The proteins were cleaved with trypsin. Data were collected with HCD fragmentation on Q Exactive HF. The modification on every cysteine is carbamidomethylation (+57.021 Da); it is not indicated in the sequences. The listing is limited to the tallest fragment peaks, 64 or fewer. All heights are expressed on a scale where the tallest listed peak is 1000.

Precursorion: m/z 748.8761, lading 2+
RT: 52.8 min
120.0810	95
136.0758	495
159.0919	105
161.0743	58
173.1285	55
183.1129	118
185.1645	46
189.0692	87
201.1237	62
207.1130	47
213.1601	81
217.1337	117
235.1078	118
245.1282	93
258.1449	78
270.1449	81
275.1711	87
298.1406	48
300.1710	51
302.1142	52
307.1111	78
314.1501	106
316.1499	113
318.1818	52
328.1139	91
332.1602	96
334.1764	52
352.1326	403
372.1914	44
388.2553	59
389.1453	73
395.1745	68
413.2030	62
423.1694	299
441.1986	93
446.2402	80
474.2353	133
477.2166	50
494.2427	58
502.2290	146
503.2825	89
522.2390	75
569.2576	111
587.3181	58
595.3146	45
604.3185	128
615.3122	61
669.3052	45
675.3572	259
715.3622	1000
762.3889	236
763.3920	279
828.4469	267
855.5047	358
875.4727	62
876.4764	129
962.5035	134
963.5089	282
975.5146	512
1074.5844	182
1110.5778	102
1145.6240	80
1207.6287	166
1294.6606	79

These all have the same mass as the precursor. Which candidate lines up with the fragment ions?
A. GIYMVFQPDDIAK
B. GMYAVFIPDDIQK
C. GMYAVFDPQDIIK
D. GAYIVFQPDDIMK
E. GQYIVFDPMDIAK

Option: B; peptide: GMYAVFIPDDIQK. Matches (b and y ions) = 1 for A, 13 for B, 9 for C, 1 for D and 0 for E.

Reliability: almost certain, 99%
Peak identities: y6 (715.3622) | y8 (975.5146) | immonium Y (136.0758) | b3 (352.1326) | b4 (423.1694) | y7 (828.4469) | y9 (1074.5844) | int YA (235.1078) | int PDDIQ (569.2576) | immonium F (120.0810) | int IPDD (441.1986) | int PDD (328.1139) | y4 (503.2825) | y2 (275.1711) | b2 (189.0692) | y10 (1145.6240) | y2-NH3 (258.1449) | b5 (522.2390) | a4 (395.1745) | y3 (388.2553) | a5 (494.2427) | a2 (161.0743) | int YAV (334.1764) | int AVF (318.1818) | int YA-CO (207.1130) | b6 (669.3052)
Likely also present: VTSPFSLSPFGQAR, charge 2, m/z 747.39; its peaks: b2 (201.1237) | y6 (675.3572) | y7 (762.3889) | y8 (875.4727) | y9 (962.5035)